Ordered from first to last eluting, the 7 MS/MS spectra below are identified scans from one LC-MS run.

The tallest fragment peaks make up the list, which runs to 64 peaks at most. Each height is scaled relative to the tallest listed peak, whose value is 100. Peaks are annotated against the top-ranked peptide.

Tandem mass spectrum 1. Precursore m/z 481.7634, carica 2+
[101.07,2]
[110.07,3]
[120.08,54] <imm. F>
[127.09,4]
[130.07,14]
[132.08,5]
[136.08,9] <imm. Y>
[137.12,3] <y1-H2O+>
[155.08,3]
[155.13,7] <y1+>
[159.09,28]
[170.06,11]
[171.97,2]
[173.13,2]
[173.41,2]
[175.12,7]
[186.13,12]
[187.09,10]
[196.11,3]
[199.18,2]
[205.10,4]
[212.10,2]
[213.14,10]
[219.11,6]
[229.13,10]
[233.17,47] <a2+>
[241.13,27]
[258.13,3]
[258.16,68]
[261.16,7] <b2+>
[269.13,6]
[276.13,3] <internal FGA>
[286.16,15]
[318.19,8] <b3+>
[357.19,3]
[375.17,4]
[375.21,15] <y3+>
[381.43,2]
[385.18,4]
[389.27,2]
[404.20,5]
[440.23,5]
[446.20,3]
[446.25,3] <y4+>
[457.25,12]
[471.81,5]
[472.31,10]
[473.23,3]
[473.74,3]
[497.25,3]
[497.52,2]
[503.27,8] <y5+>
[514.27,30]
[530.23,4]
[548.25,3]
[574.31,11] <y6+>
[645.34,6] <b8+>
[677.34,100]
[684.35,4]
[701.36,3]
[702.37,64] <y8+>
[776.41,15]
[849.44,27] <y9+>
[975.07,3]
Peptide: IFGAAGAGYK[Label:13C(6)15N(2)]
ID confidence: 99%
PTMs: a heavy SILAC label on K10 | Molecular formula: C39[13C]6H67N9[15N]2O12 | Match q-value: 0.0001 | Taxon: Homo sapiens | Precursor neutral mass: 961.512 Da

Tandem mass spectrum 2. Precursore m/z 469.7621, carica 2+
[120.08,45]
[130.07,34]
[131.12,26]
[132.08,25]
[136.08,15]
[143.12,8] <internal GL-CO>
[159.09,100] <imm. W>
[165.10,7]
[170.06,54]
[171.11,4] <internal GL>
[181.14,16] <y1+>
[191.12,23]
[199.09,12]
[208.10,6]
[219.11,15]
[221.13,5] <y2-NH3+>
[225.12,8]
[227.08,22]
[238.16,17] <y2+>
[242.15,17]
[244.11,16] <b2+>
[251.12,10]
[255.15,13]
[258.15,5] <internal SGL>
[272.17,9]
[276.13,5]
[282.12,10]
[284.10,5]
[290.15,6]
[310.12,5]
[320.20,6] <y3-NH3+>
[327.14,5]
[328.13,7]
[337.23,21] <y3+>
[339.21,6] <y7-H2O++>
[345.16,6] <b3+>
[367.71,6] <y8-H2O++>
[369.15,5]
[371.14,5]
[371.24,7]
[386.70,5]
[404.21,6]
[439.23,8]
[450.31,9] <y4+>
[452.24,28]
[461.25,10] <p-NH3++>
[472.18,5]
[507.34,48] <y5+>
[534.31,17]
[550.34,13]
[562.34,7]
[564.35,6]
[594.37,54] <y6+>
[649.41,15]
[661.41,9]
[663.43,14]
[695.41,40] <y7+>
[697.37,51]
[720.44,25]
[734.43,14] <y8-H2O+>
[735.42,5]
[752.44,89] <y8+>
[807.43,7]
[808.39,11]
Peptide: WGTSGLVGR[Label:13C(6)]
ID confidence: 99%
PTMs: a heavy SILAC label on R9 | Molecular formula: C35[13C]6H65N13O12 | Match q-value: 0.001 | Taxon: Homo sapiens | Precursor neutral mass: 937.510 Da

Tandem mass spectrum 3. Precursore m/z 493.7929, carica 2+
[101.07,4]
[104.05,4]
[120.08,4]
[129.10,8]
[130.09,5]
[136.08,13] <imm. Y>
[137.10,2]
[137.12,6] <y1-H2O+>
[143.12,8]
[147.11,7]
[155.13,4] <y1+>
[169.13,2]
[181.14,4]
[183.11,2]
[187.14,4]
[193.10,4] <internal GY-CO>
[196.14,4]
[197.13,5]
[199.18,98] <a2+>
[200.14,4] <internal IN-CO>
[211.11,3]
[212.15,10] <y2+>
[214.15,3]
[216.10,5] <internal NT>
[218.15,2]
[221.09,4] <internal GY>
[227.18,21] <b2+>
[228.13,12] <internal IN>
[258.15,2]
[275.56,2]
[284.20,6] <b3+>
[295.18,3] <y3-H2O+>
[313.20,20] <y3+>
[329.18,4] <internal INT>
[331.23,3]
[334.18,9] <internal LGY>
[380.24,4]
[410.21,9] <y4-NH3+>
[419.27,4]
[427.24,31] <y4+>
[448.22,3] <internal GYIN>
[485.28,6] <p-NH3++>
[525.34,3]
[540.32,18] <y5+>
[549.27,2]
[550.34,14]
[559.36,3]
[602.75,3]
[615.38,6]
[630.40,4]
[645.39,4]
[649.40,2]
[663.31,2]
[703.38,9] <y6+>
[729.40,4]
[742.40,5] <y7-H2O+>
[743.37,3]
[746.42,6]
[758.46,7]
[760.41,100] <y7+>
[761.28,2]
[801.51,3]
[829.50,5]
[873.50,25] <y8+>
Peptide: ILGYINTGK[Label:13C(6)15N(2)]
ID confidence: 99%
PTMs: a heavy SILAC label on K9 | Molecular formula: C39[13C]6H75N9[15N]2O13 | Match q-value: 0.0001 | Taxon: Homo sapiens | Precursor neutral mass: 985.571 Da

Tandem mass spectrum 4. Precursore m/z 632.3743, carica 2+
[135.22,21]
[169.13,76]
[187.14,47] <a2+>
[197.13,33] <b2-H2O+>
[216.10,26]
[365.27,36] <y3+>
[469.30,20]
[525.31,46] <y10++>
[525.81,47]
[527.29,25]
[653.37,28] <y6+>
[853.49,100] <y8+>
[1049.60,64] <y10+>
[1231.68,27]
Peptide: LTPVSLSNSPIK[Label:13C(6)15N(2)]
ID confidence: 90%
PTMs: a heavy SILAC label on K12 | Molecular formula: C50[13C]6H98N12[15N]2O18 | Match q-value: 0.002 | Taxon: Homo sapiens | Precursor neutral mass: 1262.734 Da

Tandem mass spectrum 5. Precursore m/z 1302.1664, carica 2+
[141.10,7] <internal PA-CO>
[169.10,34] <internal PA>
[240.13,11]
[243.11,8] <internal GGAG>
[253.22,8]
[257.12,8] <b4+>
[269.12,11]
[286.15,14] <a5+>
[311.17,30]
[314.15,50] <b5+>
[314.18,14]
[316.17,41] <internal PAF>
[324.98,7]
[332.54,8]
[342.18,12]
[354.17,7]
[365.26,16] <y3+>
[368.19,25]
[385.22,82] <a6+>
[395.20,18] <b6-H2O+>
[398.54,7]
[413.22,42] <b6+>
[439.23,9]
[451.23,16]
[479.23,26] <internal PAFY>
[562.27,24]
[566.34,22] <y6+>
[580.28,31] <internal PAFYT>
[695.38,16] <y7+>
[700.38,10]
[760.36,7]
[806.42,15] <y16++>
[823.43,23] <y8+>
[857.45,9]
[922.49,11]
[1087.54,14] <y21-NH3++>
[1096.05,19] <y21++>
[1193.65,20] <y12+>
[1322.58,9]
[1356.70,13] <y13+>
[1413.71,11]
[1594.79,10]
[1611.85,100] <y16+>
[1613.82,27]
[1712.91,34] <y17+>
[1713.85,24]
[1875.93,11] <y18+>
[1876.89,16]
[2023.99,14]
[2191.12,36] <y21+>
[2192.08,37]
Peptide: AGGAGVPAFYTPTGYGTLVQEGGSPIK[Label:13C(6)15N(2)]
ID confidence: 90%
PTMs: a heavy SILAC label on K27 | Molecular formula: C112[13C]6H179N27[15N]2O37 | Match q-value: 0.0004 | Taxon: Homo sapiens | Precursor neutral mass: 2602.318 Da

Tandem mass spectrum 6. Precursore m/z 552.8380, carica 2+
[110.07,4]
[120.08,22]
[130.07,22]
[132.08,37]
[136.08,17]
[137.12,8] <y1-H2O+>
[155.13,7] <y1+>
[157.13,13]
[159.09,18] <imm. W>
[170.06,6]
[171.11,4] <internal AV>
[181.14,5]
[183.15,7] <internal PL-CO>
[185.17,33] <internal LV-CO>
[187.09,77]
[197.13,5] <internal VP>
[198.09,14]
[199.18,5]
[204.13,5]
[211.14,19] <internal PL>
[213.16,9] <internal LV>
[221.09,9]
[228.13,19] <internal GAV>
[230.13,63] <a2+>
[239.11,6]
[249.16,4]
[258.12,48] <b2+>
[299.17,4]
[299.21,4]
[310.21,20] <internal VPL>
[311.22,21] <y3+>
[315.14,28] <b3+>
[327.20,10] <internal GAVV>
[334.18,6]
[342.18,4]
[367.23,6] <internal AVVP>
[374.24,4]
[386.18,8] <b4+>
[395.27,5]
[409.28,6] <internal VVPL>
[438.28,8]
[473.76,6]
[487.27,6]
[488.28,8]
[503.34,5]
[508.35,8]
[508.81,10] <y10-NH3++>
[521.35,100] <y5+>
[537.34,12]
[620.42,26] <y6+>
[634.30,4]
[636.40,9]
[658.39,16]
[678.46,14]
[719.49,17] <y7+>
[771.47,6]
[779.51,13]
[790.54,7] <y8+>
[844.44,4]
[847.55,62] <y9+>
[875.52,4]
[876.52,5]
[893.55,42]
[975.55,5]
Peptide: AWGAVVPLVGK[Label:13C(6)15N(2)]
ID confidence: 99%
PTMs: a heavy SILAC label on K11 | Molecular formula: C47[13C]6H85N11[15N]2O12 | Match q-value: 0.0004 | Taxon: Homo sapiens | Precursor neutral mass: 1103.661 Da

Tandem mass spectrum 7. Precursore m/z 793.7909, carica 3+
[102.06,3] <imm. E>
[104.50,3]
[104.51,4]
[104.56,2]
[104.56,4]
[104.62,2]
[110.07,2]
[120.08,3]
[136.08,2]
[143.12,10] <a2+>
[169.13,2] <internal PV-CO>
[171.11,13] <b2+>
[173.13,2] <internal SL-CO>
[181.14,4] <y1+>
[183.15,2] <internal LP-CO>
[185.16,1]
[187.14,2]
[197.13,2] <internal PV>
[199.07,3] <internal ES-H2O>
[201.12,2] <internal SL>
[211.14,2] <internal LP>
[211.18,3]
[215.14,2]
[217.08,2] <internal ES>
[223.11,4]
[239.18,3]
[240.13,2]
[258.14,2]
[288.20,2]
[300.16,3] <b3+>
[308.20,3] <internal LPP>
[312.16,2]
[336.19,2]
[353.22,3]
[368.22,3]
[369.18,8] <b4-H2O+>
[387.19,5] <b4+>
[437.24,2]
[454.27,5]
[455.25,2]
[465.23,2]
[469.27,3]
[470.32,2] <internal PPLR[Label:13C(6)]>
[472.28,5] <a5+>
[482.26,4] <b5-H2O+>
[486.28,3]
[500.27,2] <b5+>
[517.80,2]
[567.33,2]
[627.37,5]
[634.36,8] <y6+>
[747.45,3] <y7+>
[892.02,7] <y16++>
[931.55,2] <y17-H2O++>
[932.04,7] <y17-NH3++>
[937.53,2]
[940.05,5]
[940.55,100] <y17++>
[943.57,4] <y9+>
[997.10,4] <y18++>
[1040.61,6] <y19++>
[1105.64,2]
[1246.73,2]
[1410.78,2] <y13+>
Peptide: GLESLPPLR[Label:13C(6)]PQQNPVLPVAGER[Label:13C(6)]
ID confidence: 90%
PTMs: a heavy SILAC label on R9 and a heavy SILAC label on R22 | Molecular formula: C93[13C]12H175N31O31 | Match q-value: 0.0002 | Taxon: Homo sapiens | Precursor neutral mass: 2378.351 Da

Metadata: The sample is from Homo sapiens. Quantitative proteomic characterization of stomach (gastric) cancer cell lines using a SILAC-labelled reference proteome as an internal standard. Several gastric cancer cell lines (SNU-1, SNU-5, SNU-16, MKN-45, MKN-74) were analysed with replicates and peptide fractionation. Experimental condition: strain: MKN-45; material: cells; health: stomach cancer; fraction: fraction 7. For digestion, trypsin was used. Acquisition: HCD on Q Exactive.